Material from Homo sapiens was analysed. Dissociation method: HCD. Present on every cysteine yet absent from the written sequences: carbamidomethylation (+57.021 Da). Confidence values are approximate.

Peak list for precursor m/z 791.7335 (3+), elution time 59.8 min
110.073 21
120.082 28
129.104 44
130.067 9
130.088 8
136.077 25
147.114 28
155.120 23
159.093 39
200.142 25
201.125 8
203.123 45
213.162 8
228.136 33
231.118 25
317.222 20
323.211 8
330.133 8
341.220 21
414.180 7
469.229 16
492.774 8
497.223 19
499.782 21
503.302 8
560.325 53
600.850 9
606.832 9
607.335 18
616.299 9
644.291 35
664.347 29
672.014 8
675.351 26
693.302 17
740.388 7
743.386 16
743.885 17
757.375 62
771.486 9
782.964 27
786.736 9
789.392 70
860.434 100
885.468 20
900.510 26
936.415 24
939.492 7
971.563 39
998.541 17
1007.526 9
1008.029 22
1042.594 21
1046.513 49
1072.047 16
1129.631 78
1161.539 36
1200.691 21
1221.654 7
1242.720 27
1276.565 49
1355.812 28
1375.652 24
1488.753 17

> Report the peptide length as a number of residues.
20 amino acid residues.

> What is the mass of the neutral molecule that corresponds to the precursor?
Mass (neutral) 2372.179 Da, computed as (m/z − 1.00728) × 3.

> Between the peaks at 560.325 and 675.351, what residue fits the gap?
The gap is 115.026, which matches aspartate (D), residue mass 115.027.

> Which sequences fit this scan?
IICADRRIVDDWANDGWGLK
Estimated probability: 0.99
Competing matches: none

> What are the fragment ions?
- y1+ +K, 147.11
- y3+ +GL, 317.22
- y4+ +W, 503.30
- y5+ +G, 560.33
- y6+ +D, 675.35
- y7+ +N, 789.39
- y8+ +A, 860.43
- y9+ +W, 1046.51
- y10+ +D, 1161.54
- y11+ +D, 1276.57
- y12+ +V, 1375.65
- b7+, 885.47
- b8++ +I, 499.78
- b10++ +VD, 606.83
- b11++ +D, 664.35
- b12++ +W, 757.38
- y1-H2O+, 129.10
- y1-NH3+, 130.09
- internal-IV, 213.16
- internal-VDD, 330.13
- imm(W), 159.09